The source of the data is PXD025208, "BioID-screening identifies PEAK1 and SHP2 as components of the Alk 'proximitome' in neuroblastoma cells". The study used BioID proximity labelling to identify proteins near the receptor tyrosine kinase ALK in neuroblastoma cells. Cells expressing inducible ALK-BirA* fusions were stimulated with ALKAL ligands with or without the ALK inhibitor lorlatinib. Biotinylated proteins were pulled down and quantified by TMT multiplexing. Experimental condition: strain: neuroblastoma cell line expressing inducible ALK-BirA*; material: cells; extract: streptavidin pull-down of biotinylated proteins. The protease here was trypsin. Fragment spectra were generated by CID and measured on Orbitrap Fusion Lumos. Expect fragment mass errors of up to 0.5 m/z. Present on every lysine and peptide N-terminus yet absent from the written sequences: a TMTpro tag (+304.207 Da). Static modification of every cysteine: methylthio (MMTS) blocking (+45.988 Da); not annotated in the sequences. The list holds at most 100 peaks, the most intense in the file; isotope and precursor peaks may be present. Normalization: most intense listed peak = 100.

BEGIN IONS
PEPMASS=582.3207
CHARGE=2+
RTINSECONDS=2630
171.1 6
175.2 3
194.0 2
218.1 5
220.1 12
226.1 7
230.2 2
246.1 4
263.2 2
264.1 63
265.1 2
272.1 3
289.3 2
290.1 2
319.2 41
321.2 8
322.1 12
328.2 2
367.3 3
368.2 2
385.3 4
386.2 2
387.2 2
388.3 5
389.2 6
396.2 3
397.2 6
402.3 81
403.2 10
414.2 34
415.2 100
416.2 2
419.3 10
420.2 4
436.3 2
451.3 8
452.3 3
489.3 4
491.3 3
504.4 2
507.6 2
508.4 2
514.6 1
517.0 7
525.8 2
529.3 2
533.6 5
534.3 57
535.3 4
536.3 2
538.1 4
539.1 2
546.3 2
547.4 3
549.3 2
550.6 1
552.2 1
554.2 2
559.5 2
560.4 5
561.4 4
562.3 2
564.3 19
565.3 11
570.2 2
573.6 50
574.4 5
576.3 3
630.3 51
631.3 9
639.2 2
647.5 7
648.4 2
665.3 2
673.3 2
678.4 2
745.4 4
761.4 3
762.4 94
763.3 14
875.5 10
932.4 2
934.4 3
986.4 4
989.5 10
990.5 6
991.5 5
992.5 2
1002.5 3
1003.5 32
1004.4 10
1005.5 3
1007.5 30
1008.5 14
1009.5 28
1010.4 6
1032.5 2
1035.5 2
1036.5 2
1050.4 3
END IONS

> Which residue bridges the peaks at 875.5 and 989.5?
The distance between the peaks is 114.0, which fits the residue mass of asparagine (N), 114.0.

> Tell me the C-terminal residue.
Residue: arginine (R).

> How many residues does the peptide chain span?
Number of residues: 7.

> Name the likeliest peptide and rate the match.
NDLDLNR (98%)

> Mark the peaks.
175.2 is y1; 385.3 is y3-NH3; 402.3 is y3; 403.2 is y3 M+1; 419.3 is b1; 534.3 is b2; 535.3 is b2 M+1; 573.6 is precursor-H2O^2+; 630.3 is y5; 631.3 is y5 M+1; 647.5 is b3; 648.4 is b3 M+1; 762.4 is b4; 763.3 is b4 M+1; 875.5 is b5; 989.5 is b6; 990.5 is b6 M+1

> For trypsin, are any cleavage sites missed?
Missed cleavages: none.

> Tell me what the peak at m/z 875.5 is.
What appears at m/z 875.5 is b5, namely the first 5 residues (NDLDL), charge 1+.

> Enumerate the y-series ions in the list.
y1, y3 and y5.

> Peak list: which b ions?
b1, b2, b3, b4, b5 and b6.